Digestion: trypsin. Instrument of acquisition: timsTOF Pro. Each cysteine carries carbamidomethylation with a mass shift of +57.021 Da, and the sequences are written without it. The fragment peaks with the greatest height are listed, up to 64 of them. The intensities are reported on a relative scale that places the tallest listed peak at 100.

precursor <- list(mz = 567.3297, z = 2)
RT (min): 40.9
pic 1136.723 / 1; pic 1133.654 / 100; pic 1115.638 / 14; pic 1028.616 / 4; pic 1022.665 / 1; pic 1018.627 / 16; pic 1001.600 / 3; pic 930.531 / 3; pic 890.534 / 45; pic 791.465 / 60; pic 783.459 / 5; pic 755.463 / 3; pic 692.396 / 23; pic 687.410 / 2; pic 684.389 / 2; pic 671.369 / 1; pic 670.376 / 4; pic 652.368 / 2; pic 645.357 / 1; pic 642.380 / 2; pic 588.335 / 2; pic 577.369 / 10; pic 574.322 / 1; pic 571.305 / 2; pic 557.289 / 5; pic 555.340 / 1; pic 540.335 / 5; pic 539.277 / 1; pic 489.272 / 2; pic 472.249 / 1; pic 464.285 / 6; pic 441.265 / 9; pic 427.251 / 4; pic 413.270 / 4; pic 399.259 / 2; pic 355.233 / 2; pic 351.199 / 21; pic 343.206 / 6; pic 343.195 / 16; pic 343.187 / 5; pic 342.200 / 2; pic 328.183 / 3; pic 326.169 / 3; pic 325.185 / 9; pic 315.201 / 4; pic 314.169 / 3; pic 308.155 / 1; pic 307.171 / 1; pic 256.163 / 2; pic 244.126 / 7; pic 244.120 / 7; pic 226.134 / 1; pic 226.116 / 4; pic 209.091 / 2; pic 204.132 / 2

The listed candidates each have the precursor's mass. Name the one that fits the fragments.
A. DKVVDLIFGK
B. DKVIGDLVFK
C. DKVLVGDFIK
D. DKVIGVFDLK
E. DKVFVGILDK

The answer is A, DKVVDLIFGK.

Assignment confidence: secure
Matched peaks:
204.132	y2 +GK
351.199	y3 +F
464.285	y4 +I
577.369	y5 +L
692.396	y6 +D
791.465	y7 +V
890.534	y8 +V
1018.627	y9 +K
244.126	b2 +DK
343.195	b3 +V
557.289	b5 +VD
670.376	b6 +L
783.459	b7 +I
930.531	b8 +F
1001.600	y9-NH3
226.116	b2-H2O
325.185	b3-H2O
326.169	b3-NH3
539.277	b5-H2O
652.368	b6-H2O
315.201	a3
642.380	a6
755.463	a7
1133.654	precursor
314.169	VVD internal
328.183	VDL internal
342.200	DLI internal
427.251	VVDL internal
489.272	DLIF internal